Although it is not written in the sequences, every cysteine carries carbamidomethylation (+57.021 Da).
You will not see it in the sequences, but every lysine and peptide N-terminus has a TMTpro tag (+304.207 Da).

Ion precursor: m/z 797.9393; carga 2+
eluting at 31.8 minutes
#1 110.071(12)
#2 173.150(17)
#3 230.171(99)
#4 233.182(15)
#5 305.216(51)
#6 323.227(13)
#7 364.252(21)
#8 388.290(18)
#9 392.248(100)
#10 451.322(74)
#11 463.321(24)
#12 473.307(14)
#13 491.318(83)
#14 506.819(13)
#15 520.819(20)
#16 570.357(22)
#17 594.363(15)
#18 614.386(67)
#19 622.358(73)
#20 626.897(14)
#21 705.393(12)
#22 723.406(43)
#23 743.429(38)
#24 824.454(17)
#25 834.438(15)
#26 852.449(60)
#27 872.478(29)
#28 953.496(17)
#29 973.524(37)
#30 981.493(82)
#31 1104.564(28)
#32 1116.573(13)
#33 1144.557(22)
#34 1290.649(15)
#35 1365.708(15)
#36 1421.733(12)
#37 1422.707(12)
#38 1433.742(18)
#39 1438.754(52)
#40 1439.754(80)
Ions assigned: 451.322 -> y1 +K, 614.386 -> y2 +Y, 743.429 -> y3 +E, 872.478 -> y4 +E, 973.524 -> y5 +T, 1104.564 -> y6 +M, 392.248 -> b1 +S, 491.318 -> b2 +V, 622.358 -> b3 +M, 723.406 -> b4 +T, 852.449 -> b5 +E, 981.493 -> b6 +E, 1144.557 -> b7 +Y, 473.307 -> b2-H2O, 705.393 -> b4-H2O, 834.438 -> b5-H2O, 364.252 -> a1, 463.321 -> a2, 594.363 -> a3, 824.454 -> a5, 953.496 -> a6, 305.216 -> intact tag
Interpretation: SVMTEEYK (secure)
Modified residues: only the fixed ones | Formula: C58[13C]14H117N11[15N]4O22S | Precursor error: +4.5 ppm | Share of listed intensity explained: 67% | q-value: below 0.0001 | From protein: Far upstream element-binding protein 1 (Fubp1, Q91WJ8) | Residues: 95-102 | Precursor neutral mass: 1593.864 Da | Order taken from the database: none

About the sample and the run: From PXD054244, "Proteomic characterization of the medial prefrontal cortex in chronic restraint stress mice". Species of origin: Mus musculus. Sample conditions: material: medial prefrontal cortex. Cleavage enzyme: trypsin. The instrument in this experiment was Orbitrap Fusion Lumos.